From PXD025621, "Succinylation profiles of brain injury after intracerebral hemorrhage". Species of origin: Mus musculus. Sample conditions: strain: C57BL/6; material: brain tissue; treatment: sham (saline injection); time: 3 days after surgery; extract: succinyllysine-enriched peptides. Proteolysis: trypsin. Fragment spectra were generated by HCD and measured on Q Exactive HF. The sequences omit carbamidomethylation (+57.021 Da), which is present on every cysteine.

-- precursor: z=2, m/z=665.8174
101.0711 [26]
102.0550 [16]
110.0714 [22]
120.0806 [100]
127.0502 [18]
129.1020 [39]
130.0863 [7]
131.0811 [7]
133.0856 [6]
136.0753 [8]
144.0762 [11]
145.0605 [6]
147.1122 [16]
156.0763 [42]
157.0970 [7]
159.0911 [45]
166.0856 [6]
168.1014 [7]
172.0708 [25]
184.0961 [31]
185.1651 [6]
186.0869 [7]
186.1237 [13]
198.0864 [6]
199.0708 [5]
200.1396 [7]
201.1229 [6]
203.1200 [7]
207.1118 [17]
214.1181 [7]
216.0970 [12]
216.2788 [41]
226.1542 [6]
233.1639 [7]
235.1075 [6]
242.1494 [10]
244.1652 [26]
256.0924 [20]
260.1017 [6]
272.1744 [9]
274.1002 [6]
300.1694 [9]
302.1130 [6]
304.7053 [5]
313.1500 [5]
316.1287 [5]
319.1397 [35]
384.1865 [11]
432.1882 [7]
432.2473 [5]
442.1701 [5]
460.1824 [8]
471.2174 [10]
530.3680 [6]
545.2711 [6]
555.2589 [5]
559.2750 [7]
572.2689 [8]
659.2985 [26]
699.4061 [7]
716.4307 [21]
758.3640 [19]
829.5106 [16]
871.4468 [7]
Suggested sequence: GSEWLVSTSK[Succinyl]H
ID confidence: 90%
Mods: succinylation on K10
Molecular formula: C58H87N15O21
Theoretical neutral mass: 1329.6201 Da
Mass error: +0.1 ppm
Intensity explained: 31%
Cleavages seen: 9 of 10
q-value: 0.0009
From protein: Nondiscriminating glutamyl-tRNA synthetase EARS2, mitochondrial (Ears2, Q9CXJ1)
Residues: 247-257
Organism: Mus musculus
Observed mass: 1329.620 Da
Peptide ends: one end was not made by the enzyme
Peaks accounted for: E immonium 102.0550, H immonium 110.0714, b(2)-18 127.0502, b(2) 145.0605, y(1) 156.0763, W immonium 159.0911, b(3)-18 256.0924, b(3) 274.1002, y(2) 384.1865, a(4) 432.1882, b(4)-18 442.1701, b(4) 460.1824, y(3) 471.2174, b(5)-18 555.2589, y(4) 572.2689, y(5) 659.2985, y(6) 758.3640, y(7) 871.4468